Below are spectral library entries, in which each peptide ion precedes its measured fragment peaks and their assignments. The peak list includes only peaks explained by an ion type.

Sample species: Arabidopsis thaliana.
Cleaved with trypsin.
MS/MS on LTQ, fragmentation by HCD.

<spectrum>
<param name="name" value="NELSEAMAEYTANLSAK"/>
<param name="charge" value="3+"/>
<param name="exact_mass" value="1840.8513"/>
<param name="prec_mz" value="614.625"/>
<mz>129.102 130.086 136.075 147.112 200.138 201.122 216.096 218.150 244.093 288.117 305.181 357.174 532.310 603.345 704.392 867.454</mz>
<rel_int>46 11 100 21 30 17 13 10 22 11 15 17 14 24 35 21</rel_int>
<ann>"y1-H2O" "y1-NH3" "Imm-Y" "y1" "y2-H2O" "y2-NH3" "a2" "y2" "b2" "internal SEA" "y3" "b3" "y5" "y6" "y7" "y8"</ann>
</spectrum>
Probability: 0.99

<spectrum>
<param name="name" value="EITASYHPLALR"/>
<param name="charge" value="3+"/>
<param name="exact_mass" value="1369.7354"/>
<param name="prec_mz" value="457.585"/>
<mz>136.075 158.092 175.119 215.139 282.179 285.190 326.169 344.181 353.722 388.157 478.765 514.285 564.807 569.376 706.422</mz>
<rel_int>29 8 59 51 8 10 10 48 25 12 8 9 8 100 21</rel_int>
<ann>"Imm-Y" "y1-NH3" "y1" "a2" "internal PLA" "y5²⁺" "b3-H2O" "b3" "y6²⁺" "internal SYH" "y8²⁺" "y9²⁺" "y10²⁺" "y5" "y6"</ann>
</spectrum>
Probability: 0.99

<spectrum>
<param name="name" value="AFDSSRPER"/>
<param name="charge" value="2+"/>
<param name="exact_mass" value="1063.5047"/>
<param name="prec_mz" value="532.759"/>
<mz>120.081 158.092 175.119 191.117 219.112 263.103 334.140 357.190 357.682 366.193 384.188 401.214 423.707 523.753 540.287 627.318 714.359 829.378 846.400 862.402 890.401 976.439</mz>
<rel_int>46 4 60 76 14 6 10 6 4 100 7 24 6 16 5 12 21 46 4 13 20 7</rel_int>
<ann>"Imm-F" "y1-NH3" "y1" "a2" "b2" "internal FD" "b3" "y6-H2O²⁺" "y6-NH3²⁺" "y6²⁺" "y3-NH3" "y3" "y7²⁺" "precursor-H2O²⁺" "y4-NH3" "y5-NH3" "y6-NH3" "y7-NH3" "y7" "a8" "b8" "y8-NH3"</ann>
</spectrum>
Probability: 0.95

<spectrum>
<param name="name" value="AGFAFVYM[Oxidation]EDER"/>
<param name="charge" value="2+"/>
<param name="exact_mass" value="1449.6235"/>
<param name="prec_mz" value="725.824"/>
<mz>120.081 136.075 175.119 276.133 304.161 319.175 347.170 695.264 794.326 858.326 893.395 1040.467 1104.458 1111.500</mz>
<rel_int>100 27 21 41 27 11 15 8 37 30 27 28 20 9</rel_int>
<ann>"Imm-F" "Imm-Y" "y1" "b3" "y2" "a4" "b4" "y5" "y6-CH4SO" "y6" "y7-CH4SO" "y8-CH4SO" "y8" "y9-CH4SO"</ann>
</spectrum>
Probability: 0.90

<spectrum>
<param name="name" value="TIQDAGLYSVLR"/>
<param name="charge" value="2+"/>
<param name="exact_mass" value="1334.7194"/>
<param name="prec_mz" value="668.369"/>
<mz>136.075 175.118 187.143 197.128 215.136 242.148 244.091 288.200 552.293 637.370 807.476 878.505 993.526 1104.554 1121.590</mz>
<rel_int>100 72 90 17 28 13 23 24 22 27 33 33 42 12 43</rel_int>
<ann>"Imm-Y" "y1" "a2" "b2-H2O" "b2" "internal AGL" "internal DAG" "y2" "y10-H2O²⁺" "y5" "y7" "y8" "y9" "y10-NH3" "y10"</ann>
</spectrum>
Probability: 0.99